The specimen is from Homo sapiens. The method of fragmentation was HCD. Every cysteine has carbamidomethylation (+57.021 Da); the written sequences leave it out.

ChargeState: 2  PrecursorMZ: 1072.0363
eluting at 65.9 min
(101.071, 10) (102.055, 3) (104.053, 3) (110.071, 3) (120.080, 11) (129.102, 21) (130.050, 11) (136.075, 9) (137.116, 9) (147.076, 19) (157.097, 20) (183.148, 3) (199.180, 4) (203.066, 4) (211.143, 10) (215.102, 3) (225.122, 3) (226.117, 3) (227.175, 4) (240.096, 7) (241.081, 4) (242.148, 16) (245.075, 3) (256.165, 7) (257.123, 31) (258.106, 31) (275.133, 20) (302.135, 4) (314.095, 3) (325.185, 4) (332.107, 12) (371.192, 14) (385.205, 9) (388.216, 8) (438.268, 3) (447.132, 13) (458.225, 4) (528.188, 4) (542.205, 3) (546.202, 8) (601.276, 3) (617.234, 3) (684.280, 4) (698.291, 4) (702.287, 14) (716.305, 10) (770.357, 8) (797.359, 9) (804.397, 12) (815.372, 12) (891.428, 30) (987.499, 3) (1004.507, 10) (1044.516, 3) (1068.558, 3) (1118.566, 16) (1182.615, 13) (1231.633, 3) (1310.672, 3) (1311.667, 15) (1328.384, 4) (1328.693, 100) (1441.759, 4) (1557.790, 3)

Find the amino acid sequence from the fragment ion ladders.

A neutral mass of 2142.058 Da follows from the precursor at m/z 1072.0363 with charge 2+.

y ions, from the C-terminus, starting at water plus a proton (19.018):
y1 147.076: +128.058 = Q
y2 275.133: +128.057 = Q
y3 388.216: +113.083 = L/I
y? 804.397: +416.181 = a gap, left open
y? 891.428: +87.031 = S
y? 1004.507: +113.079 = L/I
y? 1118.566: +114.059 = N
y? 1231.633: +113.067 = L/I
y? 1328.693: +97.060 = P
y? 1441.759: +113.066 = L/I
Gap from the last y ion to MH+: 701.31 = a gap, left open

Reading the b ions from the N-terminus, with a proton (1.007) as the start:
b? 157.097: +156.090 = a mass that would fit R, or G + V
b? 256.165: +99.068 = V
b? 371.192: +115.027 = D
b? 458.225: +87.033 = S
b? 702.287: +244.062 = a mass that would fit D + E
b? 815.372: +113.085 = L/I

Combined: [156.090]VDS[244.062]LPLNLS[416.181]LQQ. These steps give only the mass of each gap. Read L as L or I.

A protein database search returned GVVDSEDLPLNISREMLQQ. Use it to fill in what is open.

156.090 = GV (calculated 156.090)
244.062 = ED (calculated 244.070)
416.181 = REM (calculated 416.184)
Total: 2142.063 Da calculated, 2142.058 Da from the precursor.

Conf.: high
Explained peaks:
ion	m/z
y(1)	147.076
y(2)	275.133
y(3)	388.216
y(6)	804.397
y(7)	891.428
y(8)	1004.507
y(9)	1118.566
y(10)	1231.633
y(11)	1328.693
y(12)	1441.759
b(2)	157.097
b(3)	256.165
b(4)	371.192
b(5)	458.225
b(7)	702.287
b(8)	815.372
y(1)-NH3	130.050
y(2)-H2O	257.123
y(2)-NH3	258.106
y(8)-NH3	987.499
y(11)-H2O	1310.672
y(11)-NH3	1311.667
b(7)-H2O	684.280
b(8)-H2O	797.359
a(2)	129.102
int LP-CO	183.148
int DS	203.066
int LP	211.143
int VD	215.102
int LQ	242.148
int ED	245.075
int VDS	302.135
int DSE-H2O	314.095
int PLN	325.185
int DSE	332.107
int LPLN	438.268
int DSED	447.132
immonium Q	101.071
immonium E	102.055
immonium M	104.053